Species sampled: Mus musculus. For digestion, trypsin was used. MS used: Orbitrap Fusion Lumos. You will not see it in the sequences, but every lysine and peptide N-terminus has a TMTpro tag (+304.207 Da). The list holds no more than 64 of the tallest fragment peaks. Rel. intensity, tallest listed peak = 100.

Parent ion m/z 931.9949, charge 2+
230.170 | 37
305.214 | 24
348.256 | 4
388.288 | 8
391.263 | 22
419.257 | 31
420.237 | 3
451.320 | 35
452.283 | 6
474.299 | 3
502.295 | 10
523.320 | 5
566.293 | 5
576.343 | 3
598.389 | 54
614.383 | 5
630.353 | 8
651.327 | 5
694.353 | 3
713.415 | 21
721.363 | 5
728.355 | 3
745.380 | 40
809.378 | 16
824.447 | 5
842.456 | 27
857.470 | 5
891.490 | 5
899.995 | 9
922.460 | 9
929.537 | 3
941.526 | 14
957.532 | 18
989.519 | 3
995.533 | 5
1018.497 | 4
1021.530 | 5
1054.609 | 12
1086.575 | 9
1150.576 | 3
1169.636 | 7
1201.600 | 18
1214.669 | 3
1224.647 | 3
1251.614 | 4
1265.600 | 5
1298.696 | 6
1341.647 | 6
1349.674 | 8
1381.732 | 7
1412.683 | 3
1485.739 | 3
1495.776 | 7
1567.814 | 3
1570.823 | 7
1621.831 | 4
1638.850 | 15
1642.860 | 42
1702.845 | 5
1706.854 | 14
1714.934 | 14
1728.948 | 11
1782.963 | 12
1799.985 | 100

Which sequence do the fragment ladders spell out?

For the precursor at m/z 931.9949 in charge state 2+, the neutral mass is 1861.975 Da.

y ladder (C-terminus first), start = water + proton (19.018):
y1 451.320: +432.302 = K(+304.21)
y2 598.389: +147.069 = F
y3 713.415: +115.026 = D
y4 842.456: +129.041 = E
y5 941.526: +99.070 = V
y6 1054.609: +113.083 = L/I
y7 1169.636: +115.027 = D
Going from the last y ion to the whole peptide (MH+): 693.35 = an unresolved gap

b ladder, starting at 1.007 for a proton, read from the N-terminus:
b1 419.257: +418.250 = N with the terminal +304.21
b2 566.293: +147.036 = M(+15.99)
b3 694.353: +128.060 = Q
b4 809.378: +115.025 = D
b5 922.460: +113.082 = L/I
b6 1021.530: +99.070 = V
b7 1150.576: +129.046 = E
b8 1265.600: +115.024 = D
From the end of the b ladder to the whole peptide (MH+, less water): 579.37 = a mass that would fit F + K(+304.21)

Spectrum assigned to NM[Oxidation]QDLVEDFK (calc. 1861.974 Da). These steps cannot tell L from I.

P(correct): 0.99
Assignments:
305.214: whole tag
391.263: a_1
419.257: b_1
451.320: y_1
502.295: b_2-CH4SO
566.293: b_2
598.389: y_2
630.353: b_3-CH4SO
694.353: b_3
713.415: y_3
745.380: b_4-CH4SO
809.378: b_4
824.447: y_4-H2O
842.456: y_4
899.995: precursor-CH4SO²⁺
922.460: b_5
941.526: y_5
957.532: b_6-CH4SO
1021.530: b_6
1054.609: y_6
1086.575: b_7-CH4SO
1150.576: b_7
1169.636: y_7
1201.600: b_8-CH4SO
1265.600: b_8